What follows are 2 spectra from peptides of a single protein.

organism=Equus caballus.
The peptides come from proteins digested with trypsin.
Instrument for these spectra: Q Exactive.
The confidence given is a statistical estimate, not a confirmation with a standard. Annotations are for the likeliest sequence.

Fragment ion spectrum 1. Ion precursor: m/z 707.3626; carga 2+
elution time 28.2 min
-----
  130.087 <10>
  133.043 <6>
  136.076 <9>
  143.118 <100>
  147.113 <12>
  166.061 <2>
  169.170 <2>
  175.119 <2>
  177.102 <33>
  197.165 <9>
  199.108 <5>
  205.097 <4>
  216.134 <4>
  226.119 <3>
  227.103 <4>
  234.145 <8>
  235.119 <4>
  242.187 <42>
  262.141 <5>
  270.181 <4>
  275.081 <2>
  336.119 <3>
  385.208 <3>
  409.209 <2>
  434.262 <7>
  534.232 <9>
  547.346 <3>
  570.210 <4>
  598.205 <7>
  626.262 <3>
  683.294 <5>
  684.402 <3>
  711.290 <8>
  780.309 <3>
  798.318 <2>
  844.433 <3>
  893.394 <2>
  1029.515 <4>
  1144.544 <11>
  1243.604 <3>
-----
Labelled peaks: 147.11 is y1 +K | 234.15 is y2 +S | 434.26 is y4 +SL | 547.35 is y5 +I | 684.40 is y6 +H | 844.43 is y7 +C[Carbamidomethyl] | 1029.52 is y9 +GQ | 1144.54 is y10 +D | 1243.60 is y11 +V | 270.18 is b2 +[Carbamidomethyl]-LV | 385.21 is b3 +D | 130.09 is y1-NH3 | 216.13 is y2-H2O | 143.12 is a1 | 242.19 is a2 | 133.04 is imm C(cam)
Matches:
* [Carbamidomethyl]-LVDGQC[Carbamidomethyl]HISLSK	90%

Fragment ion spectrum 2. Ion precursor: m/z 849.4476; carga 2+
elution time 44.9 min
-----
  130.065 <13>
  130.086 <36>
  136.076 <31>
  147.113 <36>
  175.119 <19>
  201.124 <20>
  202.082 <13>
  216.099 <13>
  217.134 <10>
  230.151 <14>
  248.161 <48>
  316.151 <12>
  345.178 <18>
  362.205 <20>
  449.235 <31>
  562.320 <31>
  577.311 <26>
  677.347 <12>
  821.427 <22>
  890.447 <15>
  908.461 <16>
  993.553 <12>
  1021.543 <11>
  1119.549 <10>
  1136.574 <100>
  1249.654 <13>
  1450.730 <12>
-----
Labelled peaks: 147.11 is y1 +K | 248.16 is y2 +T | 362.21 is y3 +N | 449.24 is y4 +S | 562.32 is y5 +L | 677.35 is y6 +D | 577.31 is b5 | 821.43 is b7 +PF | 908.46 is b8 +S | 1021.54 is b9 +L | 1136.57 is b10 +D | 1249.65 is b11 +L | 1450.73 is b13 +SN | 130.09 is y1-NH3 | 230.15 is y2-H2O | 345.18 is y3-NH3 | 890.45 is b8-H2O | 1119.55 is b10-NH3 | 993.55 is a9 | 201.12 is internal SL | 202.08 is internal SN | 216.10 is internal NT | 316.15 is internal SLD
Matches:
* RFVSSPFSLDLSNTK	99%

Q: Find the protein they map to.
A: C4a anaphylatoxin (LOC100059239, A0A9L0R7H5).